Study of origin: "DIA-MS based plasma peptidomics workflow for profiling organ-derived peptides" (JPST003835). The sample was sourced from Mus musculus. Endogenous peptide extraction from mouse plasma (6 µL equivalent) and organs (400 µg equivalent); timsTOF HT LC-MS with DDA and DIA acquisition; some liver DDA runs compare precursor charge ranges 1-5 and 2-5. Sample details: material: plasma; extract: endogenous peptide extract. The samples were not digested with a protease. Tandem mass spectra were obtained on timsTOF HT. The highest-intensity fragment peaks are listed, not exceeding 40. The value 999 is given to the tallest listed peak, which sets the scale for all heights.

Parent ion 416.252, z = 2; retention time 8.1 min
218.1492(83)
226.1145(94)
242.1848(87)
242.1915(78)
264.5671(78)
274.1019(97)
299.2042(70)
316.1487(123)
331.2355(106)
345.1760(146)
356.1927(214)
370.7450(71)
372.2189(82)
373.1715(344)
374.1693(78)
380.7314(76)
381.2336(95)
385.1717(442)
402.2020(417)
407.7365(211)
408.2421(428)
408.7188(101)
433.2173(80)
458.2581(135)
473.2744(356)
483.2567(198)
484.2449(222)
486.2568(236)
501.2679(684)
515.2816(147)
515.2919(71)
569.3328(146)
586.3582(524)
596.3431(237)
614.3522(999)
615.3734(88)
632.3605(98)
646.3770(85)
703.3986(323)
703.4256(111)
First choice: KGTDVLKA (secure)
Calculated monoisotopic mass: 830.4862 Da
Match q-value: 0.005
Organism: Mus musculus
Order taken from the database: T3-D4, K7-A8
Annotation:
y2	218.1492
internal-LK	242.1848
internal-GTD	274.1019
internal-TDV	316.1487
y3	331.2355
internal-GTDV	373.1715
b4-NH3	385.1717
b4	402.2020
p-NH3++	407.7365
a5	473.2744
b5-H2O	483.2567
b5-NH3	484.2449
b5	501.2679
a6	586.3582
b6-H2O	596.3431
b6	614.3522
y6	646.3770
y7	703.3986